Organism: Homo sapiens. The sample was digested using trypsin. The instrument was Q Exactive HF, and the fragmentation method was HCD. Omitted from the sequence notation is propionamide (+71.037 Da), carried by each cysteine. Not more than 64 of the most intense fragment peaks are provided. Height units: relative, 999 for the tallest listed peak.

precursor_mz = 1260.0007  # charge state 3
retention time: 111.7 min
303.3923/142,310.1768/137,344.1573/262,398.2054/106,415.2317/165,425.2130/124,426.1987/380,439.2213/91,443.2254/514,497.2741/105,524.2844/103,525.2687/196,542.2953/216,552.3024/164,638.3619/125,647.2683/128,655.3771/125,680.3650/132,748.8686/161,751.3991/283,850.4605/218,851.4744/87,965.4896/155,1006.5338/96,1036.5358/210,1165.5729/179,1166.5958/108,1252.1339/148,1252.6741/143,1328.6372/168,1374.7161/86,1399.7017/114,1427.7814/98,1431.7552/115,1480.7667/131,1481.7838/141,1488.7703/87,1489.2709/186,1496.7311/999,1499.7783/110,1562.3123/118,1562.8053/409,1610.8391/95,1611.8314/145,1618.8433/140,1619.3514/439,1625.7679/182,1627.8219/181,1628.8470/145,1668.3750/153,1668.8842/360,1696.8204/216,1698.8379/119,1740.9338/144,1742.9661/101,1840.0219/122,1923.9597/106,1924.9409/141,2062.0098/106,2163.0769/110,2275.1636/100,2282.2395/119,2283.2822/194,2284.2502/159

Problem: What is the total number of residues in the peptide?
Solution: 34 residues in total.

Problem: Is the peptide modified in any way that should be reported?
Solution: No, none.

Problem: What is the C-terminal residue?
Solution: That is lysine (K).

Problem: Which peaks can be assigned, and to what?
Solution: 1496.7311 y13, 443.2254 b5, 1619.3514 y28(2+) iso1, 1562.8053 y27(2+) iso1, 426.1987 b5-17, 1668.8842 y29(2+) iso1, 751.3991 y6, 344.1573 b4, 850.4605 y7, 542.2953 b6, 1696.8204 y15, 1036.5358 y9, 525.2687 b6-17, 1489.2709 y26(2+) iso1, 1625.7679 y14, 1165.5729 y10, 1328.6372 y11, 415.2317 a5, 552.3024 y4, 748.8686 y13(2+), 965.4896 y8, 1668.3750 y29(2+), 1618.8433 y28(2+), 310.1768 y2, 680.3650 y5, 647.2683 internal PAYEAD, 655.3771 b7, 638.3619 b7-17, 425.2130 b5-18, 2282.2395 b21, 1562.3123 y27(2+), 1399.7017 y12, 1923.9597 y17, 524.2844 b6-18, 2275.1636 y20, 439.2213 y3, 1488.7703 y26(2+), 1374.7161 y24(2+)

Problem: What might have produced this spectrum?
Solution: SAANVVLFDIFVNILTHNLAEPAYEADVAQLEYK, 90%

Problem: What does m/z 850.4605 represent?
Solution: Ion y7 is the peak at m/z 850.4605: the last 7 residues (VAQLEYK), charge 1+.

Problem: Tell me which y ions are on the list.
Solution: y2, y3, y4, y5, y6, y7, y8, y9, y10, y11, y12, y13, y14, y15, y17, y20, y24, y26, y27, y28 and y29.

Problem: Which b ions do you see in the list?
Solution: b4, b5, b6, b7 and b21.

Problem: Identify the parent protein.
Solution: Nardilysin (NRDC, O43847), residues 718 to 751.